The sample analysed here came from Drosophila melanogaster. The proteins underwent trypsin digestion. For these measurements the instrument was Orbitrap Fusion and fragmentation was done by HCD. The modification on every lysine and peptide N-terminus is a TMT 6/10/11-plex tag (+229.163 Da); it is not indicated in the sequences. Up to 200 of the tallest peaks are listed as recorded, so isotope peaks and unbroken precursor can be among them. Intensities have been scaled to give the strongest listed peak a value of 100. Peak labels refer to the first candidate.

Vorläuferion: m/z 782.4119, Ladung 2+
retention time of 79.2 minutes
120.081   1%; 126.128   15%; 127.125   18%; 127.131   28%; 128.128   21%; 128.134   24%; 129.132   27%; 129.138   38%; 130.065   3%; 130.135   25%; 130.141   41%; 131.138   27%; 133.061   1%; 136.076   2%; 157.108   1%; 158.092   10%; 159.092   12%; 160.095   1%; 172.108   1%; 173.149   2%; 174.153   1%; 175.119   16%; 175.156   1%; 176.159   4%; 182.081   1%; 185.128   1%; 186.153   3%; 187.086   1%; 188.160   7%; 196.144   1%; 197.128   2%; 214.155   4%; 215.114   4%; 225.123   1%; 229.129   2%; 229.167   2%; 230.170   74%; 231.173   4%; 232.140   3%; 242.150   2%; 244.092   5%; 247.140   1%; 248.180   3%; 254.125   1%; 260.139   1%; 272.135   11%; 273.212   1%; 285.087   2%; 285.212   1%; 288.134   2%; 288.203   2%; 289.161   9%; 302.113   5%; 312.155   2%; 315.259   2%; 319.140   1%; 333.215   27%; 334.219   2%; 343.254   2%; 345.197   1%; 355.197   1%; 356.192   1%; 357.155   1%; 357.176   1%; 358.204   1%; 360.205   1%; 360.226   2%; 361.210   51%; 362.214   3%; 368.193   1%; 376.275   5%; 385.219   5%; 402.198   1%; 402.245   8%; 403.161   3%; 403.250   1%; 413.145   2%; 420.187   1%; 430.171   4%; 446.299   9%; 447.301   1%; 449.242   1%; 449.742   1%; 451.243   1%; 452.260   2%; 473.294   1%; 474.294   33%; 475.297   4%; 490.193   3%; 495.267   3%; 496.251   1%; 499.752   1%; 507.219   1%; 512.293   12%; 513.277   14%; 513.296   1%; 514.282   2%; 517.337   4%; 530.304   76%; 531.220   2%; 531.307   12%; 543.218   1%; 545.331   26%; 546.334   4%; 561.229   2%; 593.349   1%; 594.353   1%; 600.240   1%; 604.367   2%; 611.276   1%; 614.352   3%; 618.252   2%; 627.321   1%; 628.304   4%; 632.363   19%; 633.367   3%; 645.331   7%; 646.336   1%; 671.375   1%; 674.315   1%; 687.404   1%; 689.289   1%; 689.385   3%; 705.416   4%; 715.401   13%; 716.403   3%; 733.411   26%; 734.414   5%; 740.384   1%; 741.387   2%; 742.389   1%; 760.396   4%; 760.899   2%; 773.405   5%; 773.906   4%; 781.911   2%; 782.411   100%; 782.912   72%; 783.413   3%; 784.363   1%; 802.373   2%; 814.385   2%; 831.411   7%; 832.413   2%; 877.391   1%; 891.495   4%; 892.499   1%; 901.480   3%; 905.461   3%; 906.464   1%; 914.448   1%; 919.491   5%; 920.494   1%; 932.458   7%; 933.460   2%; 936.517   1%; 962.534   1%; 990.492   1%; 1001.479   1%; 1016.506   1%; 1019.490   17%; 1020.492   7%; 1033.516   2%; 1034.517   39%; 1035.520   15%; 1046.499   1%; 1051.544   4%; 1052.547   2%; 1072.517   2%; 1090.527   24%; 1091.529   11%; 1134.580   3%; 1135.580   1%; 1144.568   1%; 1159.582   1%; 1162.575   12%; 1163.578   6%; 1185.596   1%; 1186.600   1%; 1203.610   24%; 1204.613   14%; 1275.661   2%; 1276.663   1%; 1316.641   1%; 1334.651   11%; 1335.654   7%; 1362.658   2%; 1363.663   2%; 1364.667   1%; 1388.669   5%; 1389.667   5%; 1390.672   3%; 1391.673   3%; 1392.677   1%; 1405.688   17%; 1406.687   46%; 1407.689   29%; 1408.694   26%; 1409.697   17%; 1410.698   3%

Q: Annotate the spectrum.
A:
| m/z | ion |
|---|---|
| 782.41 | p²⁺ |
| 530.30 | y5 |
| 230.17 | whole tag |
| 782.91 | p²⁺ isotope |
| 361.21 | b1 |
| 130.14 | reporter ion |
| 1034.52 | b7 |
| 129.14 | reporter ion |
| 474.29 | b2 |
| 127.13 | reporter ion |
| 129.13 | reporter ion |
| 131.14 | reporter ion |
| 333.22 | a1 |
| 733.41 | b5 |
| 545.33 | b3 |
| 130.14 | reporter ion |
| 1090.53 | y10 |
| 128.13 | reporter ion |
| 1203.61 | y11 |
| 128.13 | reporter ion |
| 632.36 | b4 |
| 127.13 | reporter ion |
| 1019.49 | y9 |
| 175.12 | y1 |
| 1035.52 | b7 isotope |
| 126.13 | reporter ion |
| 1204.61 | y11 isotope |
| 513.28 | y5-NH3 |
| 715.40 | b5-H2O |
| 1162.58 | b8 |
| 531.31 | y5 isotope |
| 159.09 | immonium W |
| 1091.53 | y10 isotope |
| 272.14 | y3-NH3 |
| 158.09 | y1-NH3 |
| 289.16 | y3 |
| 446.30 | a2 |
| 402.25 | y4 |
| 831.41 | y7 |
| 1020.49 | y9 isotope |
| 932.46 | y8 |
| 645.33 | y6 |
| 1163.58 | b8 isotope |
| 734.41 | b5 isotope |
| 244.09 | internal DQ |
| 302.11 | internal WD |
| 773.41 | p-H2O²⁺ |
| 385.22 | y4-NH3 |
| 919.49 | b6 |
| 705.42 | a5 |
| 430.17 | internal WDQ |
| 891.50 | a6 |
| 517.34 | a3 |
| 215.11 | y2-NH3 |
| 231.17 | whole tag isotope |
| 475.30 | b2 isotope |
| 628.30 | y6-NH3 |
| 546.33 | b3 isotope |
| 214.16 | internal QI-CO |
| 773.91 | p-H2O²⁺ isotope |
| 362.21 | b1 isotope |
| 403.16 | internal TWD |
| 783.41 | p²⁺ 2nd isotope |
| 614.35 | b4-H2O |
| 633.37 | b4 isotope |
| 232.14 | y2 |
| 1134.58 | a8 |
| 716.40 | b5-H2O isotope |
| 901.48 | b6-H2O |
| 490.19 | internal STWD |
| 604.37 | a4 |
| 933.46 | y8 isotope |
| 832.41 | y7 isotope |
| 288.13 | internal TW |
| 1072.52 | y10-H2O |
| 334.22 | a1 isotope |
| 531.22 | internal TWDQ |
| 514.28 | y5-NH3 isotope |
| 242.15 | internal QI |
| 1275.66 | b9 |
| 814.39 | y7-NH3 |
| 157.11 | y1-H2O |
| 646.34 | y6 isotope |
| 1001.48 | y9-H2O |
| 920.49 | b6 isotope |
| 1186.60 | y11-H2O isotope |
| 1185.60 | y11-H2O |
| 1016.51 | b7-H2O |
| 1135.58 | a8 isotope |
| 627.32 | y6-H2O |
| 447.30 | a2 isotope |
| 1144.57 | b8-H2O |
| 260.14 | internal TW-CO |
| 356.19 | internal QIGG |
| 357.18 | internal DQI |
| 1276.66 | b9 isotope |
| 185.13 | internal LA |
| 160.10 | immonium W isotope |
| 403.25 | y4 isotope |
| 892.50 | a6 isotope |
| 914.45 | y8-H2O |

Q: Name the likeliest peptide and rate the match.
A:
1. MLASTWDQIGGR (near certain, 99%)

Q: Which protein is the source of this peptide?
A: Hsc70Cb, isoform G (Hsp110, M9MSL3), residues 220 to 231.

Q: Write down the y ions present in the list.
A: y1, y2, y3, y4, y5, y6, y7, y8, y9, y10 and y11.

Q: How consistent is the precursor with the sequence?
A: The theoretical m/z is 782.4112, which gives an error of +0.9 ppm.